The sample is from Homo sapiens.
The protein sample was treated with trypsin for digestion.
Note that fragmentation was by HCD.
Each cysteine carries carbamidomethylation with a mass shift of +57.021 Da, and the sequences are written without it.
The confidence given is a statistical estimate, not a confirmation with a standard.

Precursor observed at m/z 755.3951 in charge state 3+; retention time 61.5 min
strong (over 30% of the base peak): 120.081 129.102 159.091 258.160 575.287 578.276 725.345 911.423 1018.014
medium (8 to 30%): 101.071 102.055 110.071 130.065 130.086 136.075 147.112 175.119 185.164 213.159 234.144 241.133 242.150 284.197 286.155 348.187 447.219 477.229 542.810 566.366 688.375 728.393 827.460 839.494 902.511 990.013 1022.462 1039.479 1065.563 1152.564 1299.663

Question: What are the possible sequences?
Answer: WVKENKEVVLQWFTENSK
P(correct): 0.99

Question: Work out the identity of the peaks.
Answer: imm. Q = 101.071 | imm. E = 102.055 | imm. F = 120.081 | y1-H2O = 129.102 | y1-NH3 = 130.086 | y1 = 147.112 | imm. W = 159.091 | int. VL-CO = 185.164 | int. VL = 213.159 | y2 = 234.144 | int. LQ = 242.150 | a2 = 258.160 | b2 = 286.155 | y3 = 348.187 | y4 = 477.229 | y5 = 578.276 | y6 = 725.345 | y7 = 911.423 | y16^2 = 990.013 | y8-NH3 = 1022.462 | y8 = 1039.479 | y9 = 1152.564

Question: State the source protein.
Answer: Aminopeptidase N (ANPEP, P15144), residues 950 to 967.

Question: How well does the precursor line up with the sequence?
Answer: The theoretical m/z is 755.3952, which gives an error of -0.1 ppm.

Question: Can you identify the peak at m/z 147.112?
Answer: Assignment for m/z 147.112: y1, i.e. the last residue (K), charge 1+.

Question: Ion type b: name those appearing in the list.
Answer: b2.